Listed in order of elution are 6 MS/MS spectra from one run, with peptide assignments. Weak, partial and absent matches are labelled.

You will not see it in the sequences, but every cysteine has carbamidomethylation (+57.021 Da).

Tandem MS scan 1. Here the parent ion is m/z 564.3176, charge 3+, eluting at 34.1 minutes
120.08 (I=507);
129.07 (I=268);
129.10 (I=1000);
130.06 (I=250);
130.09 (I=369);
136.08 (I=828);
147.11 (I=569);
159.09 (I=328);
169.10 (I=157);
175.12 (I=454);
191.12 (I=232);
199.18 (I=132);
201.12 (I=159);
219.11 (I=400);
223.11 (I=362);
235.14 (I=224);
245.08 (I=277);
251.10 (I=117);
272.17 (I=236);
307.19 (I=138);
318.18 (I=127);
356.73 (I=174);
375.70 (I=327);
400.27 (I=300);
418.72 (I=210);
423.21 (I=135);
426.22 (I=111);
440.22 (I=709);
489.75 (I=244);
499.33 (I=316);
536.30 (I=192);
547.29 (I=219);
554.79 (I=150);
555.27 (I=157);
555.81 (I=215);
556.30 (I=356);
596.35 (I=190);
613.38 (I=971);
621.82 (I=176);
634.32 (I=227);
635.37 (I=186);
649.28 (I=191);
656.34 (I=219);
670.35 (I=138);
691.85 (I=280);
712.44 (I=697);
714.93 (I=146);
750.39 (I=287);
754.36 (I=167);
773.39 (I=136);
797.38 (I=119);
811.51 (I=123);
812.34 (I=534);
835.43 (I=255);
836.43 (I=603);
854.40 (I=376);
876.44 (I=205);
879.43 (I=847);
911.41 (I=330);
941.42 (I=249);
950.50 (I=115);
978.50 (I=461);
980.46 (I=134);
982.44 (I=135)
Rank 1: RHELVDEVVNVKPR as its M+1 isotope
Certainty: 99%
PTMs: none | Order not fixed by the main ion series: R1-E3
Interpreted peaks:
120.08 (I=507) ?;
129.07 (I=268) ?;
129.10 (I=1000) ?;
130.06 (I=250) ?;
130.09 (I=369) ?;
136.08 (I=828) ?;
147.11 (I=569) ?;
159.09 (I=328) ?;
169.10 (I=157) ?;
175.12 (I=454) y1;
191.12 (I=232) ?;
199.18 (I=132) ?;
201.12 (I=159) ?;
219.11 (I=400) ?;
223.11 (I=362) ?;
235.14 (I=224) ?;
245.08 (I=277) ?;
251.10 (I=117) ?;
272.17 (I=236) y2;
307.19 (I=138) y5++;
318.18 (I=127) ?;
356.73 (I=174) y6++;
375.70 (I=327) b6++;
400.27 (I=300) y3;
418.72 (I=210) ?;
423.21 (I=135) b3;
426.22 (I=111) ?;
440.22 (I=709) b7++;
489.75 (I=244) b8++;
499.33 (I=316) y4;
536.30 (I=192) b4;
547.29 (I=219) ?;
554.79 (I=150) ?;
555.27 (I=157) ?;
555.81 (I=215) ?;
556.30 (I=356) ?;
596.35 (I=190) y5-NH3;
613.38 (I=971) y5;
621.82 (I=176) ?;
634.32 (I=227) ?;
635.37 (I=186) b5;
649.28 (I=191) ?;
656.34 (I=219) ?;
670.35 (I=138) ?;
691.85 (I=280) ?;
712.44 (I=697) y6;
714.93 (I=146) ?;
750.39 (I=287) b6;
754.36 (I=167) ?;
773.39 (I=136) ?;
797.38 (I=119) ?;
811.51 (I=123) y7;
812.34 (I=534) ?;
835.43 (I=255) ?;
836.43 (I=603) ?;
854.40 (I=376) ?;
876.44 (I=205) ?;
879.43 (I=847) b7;
911.41 (I=330) ?;
941.42 (I=249) ?;
950.50 (I=115) a8;
978.50 (I=461) b8;
980.46 (I=134) ?;
982.44 (I=135) ?

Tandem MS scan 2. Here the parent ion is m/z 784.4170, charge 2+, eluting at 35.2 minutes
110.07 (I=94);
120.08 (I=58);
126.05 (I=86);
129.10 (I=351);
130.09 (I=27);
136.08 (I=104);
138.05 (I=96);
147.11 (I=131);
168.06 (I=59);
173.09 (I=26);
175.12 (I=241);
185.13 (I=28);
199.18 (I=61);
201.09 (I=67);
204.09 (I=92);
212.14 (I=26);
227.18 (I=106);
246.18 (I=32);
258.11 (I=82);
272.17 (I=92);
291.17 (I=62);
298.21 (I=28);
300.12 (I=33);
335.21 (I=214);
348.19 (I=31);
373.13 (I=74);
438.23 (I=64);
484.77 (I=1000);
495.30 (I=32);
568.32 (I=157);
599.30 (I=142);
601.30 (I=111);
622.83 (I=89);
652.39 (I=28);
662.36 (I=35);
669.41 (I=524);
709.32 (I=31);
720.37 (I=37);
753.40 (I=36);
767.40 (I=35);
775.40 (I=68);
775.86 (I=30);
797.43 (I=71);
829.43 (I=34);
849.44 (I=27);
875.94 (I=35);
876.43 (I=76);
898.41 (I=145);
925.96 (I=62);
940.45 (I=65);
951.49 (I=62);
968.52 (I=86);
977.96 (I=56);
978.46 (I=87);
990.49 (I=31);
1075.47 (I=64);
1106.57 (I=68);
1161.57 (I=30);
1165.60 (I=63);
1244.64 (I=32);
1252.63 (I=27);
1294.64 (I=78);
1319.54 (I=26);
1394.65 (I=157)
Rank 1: LLAEGDPSDPQLRR as its M+1 isotope
Certainty: 75%
Interpreted peaks:
110.07 (I=94) ?;
120.08 (I=58) ?;
126.05 (I=86) ?;
129.10 (I=351) ?;
130.09 (I=27) ?;
136.08 (I=104) ?;
138.05 (I=96) ?;
147.11 (I=131) ?;
168.06 (I=59) ?;
173.09 (I=26) internal AE-CO;
175.12 (I=241) y1;
185.13 (I=28) internal LA;
199.18 (I=61) a2;
201.09 (I=67) internal AE;
204.09 (I=92) ?;
212.14 (I=26) ?;
227.18 (I=106) b2;
246.18 (I=32) ?;
258.11 (I=82) internal AEG;
272.17 (I=92) ?;
291.17 (I=62) ?;
298.21 (I=28) b3;
300.12 (I=33) internal DPS;
335.21 (I=214) ?;
348.19 (I=31) ?;
373.13 (I=74) internal AEGD;
438.23 (I=64) ?;
484.77 (I=1000) y8++;
495.30 (I=32) internal PQLR;
568.32 (I=157) ?;
599.30 (I=142) b6;
601.30 (I=111) ?;
622.83 (I=89) ?;
652.39 (I=28) y5-NH3;
662.36 (I=35) ?;
669.41 (I=524) y5;
709.32 (I=31) ?;
720.37 (I=37) ?;
753.40 (I=36) ?;
767.40 (I=35) ?;
775.40 (I=68) precursor-NH3++;
775.86 (I=30) ?;
797.43 (I=71) ?;
829.43 (I=34) ?;
849.44 (I=27) ?;
875.94 (I=35) ?;
876.43 (I=76) ?;
898.41 (I=145) b9;
925.96 (I=62) ?;
940.45 (I=65) ?;
951.49 (I=62) y8-NH3;
968.52 (I=86) y8;
977.96 (I=56) ?;
978.46 (I=87) ?;
990.49 (I=31) ?;
1075.47 (I=64) ?;
1106.57 (I=68) ?;
1161.57 (I=30) ?;
1165.60 (I=63) ?;
1244.64 (I=32) ?;
1252.63 (I=27) ?;
1294.64 (I=78) ?;
1319.54 (I=26) ?;
1394.65 (I=157) ?

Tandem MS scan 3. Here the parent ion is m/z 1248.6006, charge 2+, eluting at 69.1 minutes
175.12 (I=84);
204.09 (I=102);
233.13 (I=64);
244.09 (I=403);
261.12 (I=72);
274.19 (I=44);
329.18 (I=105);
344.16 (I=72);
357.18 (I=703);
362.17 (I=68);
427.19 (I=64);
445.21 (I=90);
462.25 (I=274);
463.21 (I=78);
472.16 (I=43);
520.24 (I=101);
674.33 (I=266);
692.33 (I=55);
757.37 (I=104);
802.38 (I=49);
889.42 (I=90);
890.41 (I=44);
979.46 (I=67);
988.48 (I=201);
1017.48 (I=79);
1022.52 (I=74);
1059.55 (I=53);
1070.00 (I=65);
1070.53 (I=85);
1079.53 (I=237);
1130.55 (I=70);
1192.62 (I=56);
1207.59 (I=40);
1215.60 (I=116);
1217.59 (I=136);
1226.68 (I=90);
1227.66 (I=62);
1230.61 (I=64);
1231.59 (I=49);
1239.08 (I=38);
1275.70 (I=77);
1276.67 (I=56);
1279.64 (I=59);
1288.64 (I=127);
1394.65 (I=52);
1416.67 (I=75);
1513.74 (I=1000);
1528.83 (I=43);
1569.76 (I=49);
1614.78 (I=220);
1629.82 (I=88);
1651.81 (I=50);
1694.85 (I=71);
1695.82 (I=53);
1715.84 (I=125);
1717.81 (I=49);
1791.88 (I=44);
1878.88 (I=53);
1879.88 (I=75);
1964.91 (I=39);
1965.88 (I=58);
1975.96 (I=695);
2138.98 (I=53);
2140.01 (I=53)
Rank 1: NELYPYTTPGAASLQSQPDGMVR as its M+1 isotope
Certainty: 99%
PTMs: none | Order not fixed by the main ion series: N1-E2, G10-A11, P18-D19, G20-M21
Interpreted peaks:
175.12 (I=84) y1;
204.09 (I=102) ?;
233.13 (I=64) internal YP-CO;
244.09 (I=403) b2;
261.12 (I=72) internal YP;
274.19 (I=44) y2;
329.18 (I=105) a3;
344.16 (I=72) internal PYT-H2O;
357.18 (I=703) b3;
362.17 (I=68) internal PYT;
427.19 (I=64) ?;
445.21 (I=90) ?;
462.25 (I=274) y4;
463.21 (I=78) ?;
472.16 (I=43) ?;
520.24 (I=101) b4;
674.33 (I=266) y6;
692.33 (I=55) ?;
757.37 (I=104) y15++;
802.38 (I=49) y7;
889.42 (I=90) y8;
890.41 (I=44) ?;
979.46 (I=67) y19-H2O++;
988.48 (I=201) y19++;
1017.48 (I=79) y9;
1022.52 (I=74) ?;
1059.55 (I=53) ?;
1070.00 (I=65) y20++;
1070.53 (I=85) ?;
1079.53 (I=237) ?;
1130.55 (I=70) y10;
1192.62 (I=56) ?;
1207.59 (I=40) ?;
1215.60 (I=116) ?;
1217.59 (I=136) y11;
1226.68 (I=90) ?;
1227.66 (I=62) ?;
1230.61 (I=64) ?;
1231.59 (I=49) ?;
1239.08 (I=38) precursor-H2O++;
1275.70 (I=77) ?;
1276.67 (I=56) ?;
1279.64 (I=59) ?;
1288.64 (I=127) y12;
1394.65 (I=52) ?;
1416.67 (I=75) y14;
1513.74 (I=1000) y15;
1528.83 (I=43) ?;
1569.76 (I=49) ?;
1614.78 (I=220) y16;
1629.82 (I=88) ?;
1651.81 (I=50) ?;
1694.85 (I=71) ?;
1695.82 (I=53) ?;
1715.84 (I=125) y17;
1717.81 (I=49) ?;
1791.88 (I=44) ?;
1878.88 (I=53) y18;
1879.88 (I=75) y18 isotope;
1964.91 (I=39) ?;
1965.88 (I=58) ?;
1975.96 (I=695) y19;
2138.98 (I=53) y20;
2140.01 (I=53) ?

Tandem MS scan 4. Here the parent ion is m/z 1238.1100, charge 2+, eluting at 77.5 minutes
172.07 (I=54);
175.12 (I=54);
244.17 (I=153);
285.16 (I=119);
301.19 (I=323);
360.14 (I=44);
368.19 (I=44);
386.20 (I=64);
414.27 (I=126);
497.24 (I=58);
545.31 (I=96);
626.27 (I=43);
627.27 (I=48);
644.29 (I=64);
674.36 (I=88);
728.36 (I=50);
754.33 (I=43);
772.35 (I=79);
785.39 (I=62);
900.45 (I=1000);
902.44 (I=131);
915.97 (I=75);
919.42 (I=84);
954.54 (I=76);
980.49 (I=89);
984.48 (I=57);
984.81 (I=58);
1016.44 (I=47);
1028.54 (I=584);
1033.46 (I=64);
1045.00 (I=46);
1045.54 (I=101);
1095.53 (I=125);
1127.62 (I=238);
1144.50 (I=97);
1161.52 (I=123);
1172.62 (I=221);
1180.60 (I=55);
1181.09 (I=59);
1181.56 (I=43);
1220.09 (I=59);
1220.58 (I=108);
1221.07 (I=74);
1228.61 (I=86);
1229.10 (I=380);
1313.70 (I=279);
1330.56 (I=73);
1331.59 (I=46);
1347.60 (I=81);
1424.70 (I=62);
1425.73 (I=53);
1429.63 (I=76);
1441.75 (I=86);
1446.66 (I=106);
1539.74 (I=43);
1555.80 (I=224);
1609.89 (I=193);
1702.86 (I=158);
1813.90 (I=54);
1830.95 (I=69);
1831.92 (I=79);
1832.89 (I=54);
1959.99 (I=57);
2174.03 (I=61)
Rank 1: NGLTEEQFNQWVKPEEMLGPK as its M+1 isotope
Certainty: 99%
PTMs: none | Order not fixed by the main ion series: P14-E15, P20-K21
Interpreted peaks:
172.07 (I=54) b2;
175.12 (I=54) ?;
244.17 (I=153) y2;
285.16 (I=119) b3;
301.19 (I=323) y3;
360.14 (I=44) ?;
368.19 (I=44) b4-H2O;
386.20 (I=64) b4;
414.27 (I=126) y4;
497.24 (I=58) b5-H2O;
545.31 (I=96) y5;
626.27 (I=43) b6-H2O;
627.27 (I=48) b6-NH3;
644.29 (I=64) b6;
674.36 (I=88) y6;
728.36 (I=50) ?;
754.33 (I=43) b7-H2O;
772.35 (I=79) b7;
785.39 (I=62) y7-H2O;
900.45 (I=1000) y8;
902.44 (I=131) ?;
915.97 (I=75) y15++;
919.42 (I=84) b8;
954.54 (I=76) ?;
980.49 (I=89) y16++;
984.48 (I=57) ?;
984.81 (I=58) ?;
1016.44 (I=47) b9-NH3;
1028.54 (I=584) y9;
1033.46 (I=64) b9;
1045.00 (I=46) y17++;
1045.54 (I=101) ?;
1095.53 (I=125) y18++;
1127.62 (I=238) y10;
1144.50 (I=97) b10-NH3;
1161.52 (I=123) b10;
1172.62 (I=221) ?;
1180.60 (I=55) y20++;
1181.09 (I=59) ?;
1181.56 (I=43) ?;
1220.09 (I=59) ?;
1220.58 (I=108) ?;
1221.07 (I=74) ?;
1228.61 (I=86) precursor-H2O++;
1229.10 (I=380) precursor-NH3++;
1313.70 (I=279) y11;
1330.56 (I=73) b11-NH3;
1331.59 (I=46) ?;
1347.60 (I=81) b11;
1424.70 (I=62) y12-NH3;
1425.73 (I=53) ?;
1429.63 (I=76) b12-NH3;
1441.75 (I=86) y12;
1446.66 (I=106) b12;
1539.74 (I=43) ?;
1555.80 (I=224) y13;
1609.89 (I=193) ?;
1702.86 (I=158) y14;
1813.90 (I=54) y15-NH3;
1830.95 (I=69) y15;
1831.92 (I=79) ?;
1832.89 (I=54) ?;
1959.99 (I=57) y16;
2174.03 (I=61) b18

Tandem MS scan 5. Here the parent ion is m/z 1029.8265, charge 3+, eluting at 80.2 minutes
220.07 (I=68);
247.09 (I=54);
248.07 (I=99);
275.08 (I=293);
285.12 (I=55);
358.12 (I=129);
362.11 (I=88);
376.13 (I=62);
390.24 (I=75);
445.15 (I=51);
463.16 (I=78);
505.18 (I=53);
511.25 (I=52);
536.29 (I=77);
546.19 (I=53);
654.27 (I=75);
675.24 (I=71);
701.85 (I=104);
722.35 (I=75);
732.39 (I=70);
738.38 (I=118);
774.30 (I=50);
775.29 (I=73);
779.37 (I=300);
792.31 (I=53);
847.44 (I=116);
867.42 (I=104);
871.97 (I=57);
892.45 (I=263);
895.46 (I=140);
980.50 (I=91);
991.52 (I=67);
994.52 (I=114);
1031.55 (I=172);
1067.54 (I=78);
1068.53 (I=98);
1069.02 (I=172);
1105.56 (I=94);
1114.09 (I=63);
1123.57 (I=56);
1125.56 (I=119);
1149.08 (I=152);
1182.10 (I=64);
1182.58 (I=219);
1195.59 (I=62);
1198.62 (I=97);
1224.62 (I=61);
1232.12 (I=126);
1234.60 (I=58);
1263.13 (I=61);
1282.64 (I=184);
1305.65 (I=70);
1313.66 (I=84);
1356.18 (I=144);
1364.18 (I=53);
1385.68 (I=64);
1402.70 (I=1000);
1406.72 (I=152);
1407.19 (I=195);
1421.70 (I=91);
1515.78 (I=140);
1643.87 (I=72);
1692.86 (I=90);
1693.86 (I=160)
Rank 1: NCTFTVN(deam)LGQEEPWSKDVLEGYQSVGK as its M+1 isotope
Certainty: 45%
Other contenders: NCTFTVNLGQ(deam)EEPWSKDVLEGYQSVGK as its M+1 isotope, 45%
Interpreted peaks (first sequence):
220.07 (I=68) ?;
247.09 (I=54) a2;
248.07 (I=99) ?;
275.08 (I=293) b2;
285.12 (I=55) ?;
358.12 (I=129) b3-H2O;
362.11 (I=88) ?;
376.13 (I=62) b3;
390.24 (I=75) y4;
445.15 (I=51) ?;
463.16 (I=78) ?;
505.18 (I=53) b4-H2O;
511.25 (I=52) ?;
536.29 (I=77) ?;
546.19 (I=53) ?;
654.27 (I=75) ?;
675.24 (I=71) ?;
701.85 (I=104) ?;
722.35 (I=75) ?;
732.39 (I=70) ?;
738.38 (I=118) y7;
774.30 (I=50) ?;
775.29 (I=73) ?;
779.37 (I=300) ?;
792.31 (I=53) ?;
847.44 (I=116) ?;
867.42 (I=104) y8;
871.97 (I=57) ?;
892.45 (I=263) ?;
895.46 (I=140) ?;
980.50 (I=91) y9;
991.52 (I=67) ?;
994.52 (I=114) ?;
1031.55 (I=172) ?;
1067.54 (I=78) ?;
1068.53 (I=98) y19++;
1069.02 (I=172) y19++ isotope;
1105.56 (I=94) ?;
1114.09 (I=63) ?;
1123.57 (I=56) ?;
1125.56 (I=119) ?;
1149.08 (I=152) ?;
1182.10 (I=64) ?;
1182.58 (I=219) y21++;
1195.59 (I=62) ?;
1198.62 (I=97) ?;
1224.62 (I=61) ?;
1232.12 (I=126) y22++;
1234.60 (I=58) ?;
1263.13 (I=61) ?;
1282.64 (I=184) y23++;
1305.65 (I=70) y12-NH3;
1313.66 (I=84) ?;
1356.18 (I=144) y24++;
1364.18 (I=53) ?;
1385.68 (I=64) ?;
1402.70 (I=1000) ?;
1406.72 (I=152) ?;
1407.19 (I=195) ?;
1421.70 (I=91) ?;
1515.78 (I=140) ?;
1643.87 (I=72) ?;
1692.86 (I=90) y15;
1693.86 (I=160) y15 isotope

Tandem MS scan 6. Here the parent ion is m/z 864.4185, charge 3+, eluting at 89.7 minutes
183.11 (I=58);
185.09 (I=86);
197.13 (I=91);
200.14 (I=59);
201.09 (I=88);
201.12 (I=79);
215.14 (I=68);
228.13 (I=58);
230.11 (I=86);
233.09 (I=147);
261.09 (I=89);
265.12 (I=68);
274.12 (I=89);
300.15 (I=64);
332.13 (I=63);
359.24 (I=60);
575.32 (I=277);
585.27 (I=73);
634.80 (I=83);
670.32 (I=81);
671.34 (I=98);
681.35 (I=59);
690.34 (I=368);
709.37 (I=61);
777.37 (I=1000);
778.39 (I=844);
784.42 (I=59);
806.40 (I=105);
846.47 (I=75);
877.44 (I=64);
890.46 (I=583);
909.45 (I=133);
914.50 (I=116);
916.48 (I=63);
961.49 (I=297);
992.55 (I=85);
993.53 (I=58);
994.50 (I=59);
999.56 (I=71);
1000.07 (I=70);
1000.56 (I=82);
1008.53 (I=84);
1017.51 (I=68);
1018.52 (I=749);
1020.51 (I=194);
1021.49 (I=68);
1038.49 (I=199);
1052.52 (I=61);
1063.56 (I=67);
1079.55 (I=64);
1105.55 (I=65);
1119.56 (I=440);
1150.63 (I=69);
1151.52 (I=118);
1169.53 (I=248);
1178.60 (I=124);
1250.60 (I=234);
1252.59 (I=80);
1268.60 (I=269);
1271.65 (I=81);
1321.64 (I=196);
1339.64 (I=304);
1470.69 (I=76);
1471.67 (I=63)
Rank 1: EMAEVIVHEMVAMTGALSDSELAR as its M+2 isotope
Certainty: 98%
PTMs: none | Order not fixed by the main ion series: E1-M2, E4-H8, S20-E21, L22-R24
Interpreted peaks:
183.11 (I=58) internal LS-H2O;
185.09 (I=86) ?;
197.13 (I=91) ?;
200.14 (I=59) ?;
201.09 (I=88) internal AE;
201.12 (I=79) internal LS;
215.14 (I=68) ?;
228.13 (I=58) ?;
230.11 (I=86) internal TGA;
233.09 (I=147) a2;
261.09 (I=89) b2;
265.12 (I=68) ?;
274.12 (I=89) ?;
300.15 (I=64) internal AEV;
332.13 (I=63) b3;
359.24 (I=60) y3;
575.32 (I=277) y5;
585.27 (I=73) b10++;
634.80 (I=83) b11++;
670.32 (I=81) b12++;
671.34 (I=98) ?;
681.35 (I=59) ?;
690.34 (I=368) y6;
709.37 (I=61) ?;
777.37 (I=1000) y7;
778.39 (I=844) ?;
784.42 (I=59) ?;
806.40 (I=105) ?;
846.47 (I=75) ?;
877.44 (I=64) ?;
890.46 (I=583) y8;
909.45 (I=133) b8;
914.50 (I=116) ?;
916.48 (I=63) ?;
961.49 (I=297) y9;
992.55 (I=85) ?;
993.53 (I=58) ?;
994.50 (I=59) ?;
999.56 (I=71) ?;
1000.07 (I=70) ?;
1000.56 (I=82) ?;
1008.53 (I=84) ?;
1017.51 (I=68) ?;
1018.52 (I=749) y10;
1020.51 (I=194) ?;
1021.49 (I=68) ?;
1038.49 (I=199) b9;
1052.52 (I=61) ?;
1063.56 (I=67) ?;
1079.55 (I=64) ?;
1105.55 (I=65) ?;
1119.56 (I=440) y11;
1150.63 (I=69) ?;
1151.52 (I=118) b10-H2O;
1169.53 (I=248) b10;
1178.60 (I=124) ?;
1250.60 (I=234) y12;
1252.59 (I=80) ?;
1268.60 (I=269) b11;
1271.65 (I=81) ?;
1321.64 (I=196) y13;
1339.64 (I=304) b12;
1470.69 (I=76) b13;
1471.67 (I=63) ?

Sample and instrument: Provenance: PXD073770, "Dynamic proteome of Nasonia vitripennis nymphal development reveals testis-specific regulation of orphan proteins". The sample was prepared from Nasonia vitripennis. Digested with trypsin. Source instrument: Q Exactive HF.